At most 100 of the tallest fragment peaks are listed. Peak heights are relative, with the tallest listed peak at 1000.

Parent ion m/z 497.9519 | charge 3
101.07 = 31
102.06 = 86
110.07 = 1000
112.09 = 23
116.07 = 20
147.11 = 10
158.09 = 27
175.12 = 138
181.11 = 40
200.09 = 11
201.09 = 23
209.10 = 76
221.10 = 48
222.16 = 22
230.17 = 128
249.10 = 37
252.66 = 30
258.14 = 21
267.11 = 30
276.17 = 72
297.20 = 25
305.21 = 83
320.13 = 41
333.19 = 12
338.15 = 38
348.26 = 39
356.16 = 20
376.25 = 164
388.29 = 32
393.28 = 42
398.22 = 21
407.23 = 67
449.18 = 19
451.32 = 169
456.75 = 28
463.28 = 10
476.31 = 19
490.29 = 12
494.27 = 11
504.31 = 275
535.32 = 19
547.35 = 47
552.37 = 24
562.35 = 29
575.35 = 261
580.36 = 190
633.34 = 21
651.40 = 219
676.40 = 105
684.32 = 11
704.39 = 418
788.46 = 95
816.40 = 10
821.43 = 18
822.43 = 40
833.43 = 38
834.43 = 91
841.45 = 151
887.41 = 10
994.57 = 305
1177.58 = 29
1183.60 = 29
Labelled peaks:
mz,ion
110.07,imm(H)
704.39,b4
504.31,b2
575.35,b3
651.40,y3
580.36,y2
451.32,y1
376.25,b1
841.45,b5
676.40,a4
788.46,y4
102.06,imm(E)
305.21,tag ion
209.10,int HA
547.35,a3
320.13,int AEH-H2O
181.11,int HA-CO
348.26,a1
338.15,int AEH
249.10,int EH-H2O
101.07,imm(Q)
267.11,int EH
562.35,y2-H2O
456.75,b6^2
201.09,int AE
476.31,a2
Best match: (tmtpro)-AQAEHAEK(tmtpro) - firm, 99%
PTMs: a TMTpro tag on the N-terminus and a TMTpro tag on K8
Theoretical neutral mass: 1490.8338 Da
Error: +0.0 ppm
Share of listed intensity explained: 72%
Bond coverage: 7 of 7
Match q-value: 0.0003
Order taken from the database: none

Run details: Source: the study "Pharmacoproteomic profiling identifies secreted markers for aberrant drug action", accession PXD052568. The material is from Homo sapiens. Conditions of this sample: strain: HepaRG. Protein digestion was performed with trypsin.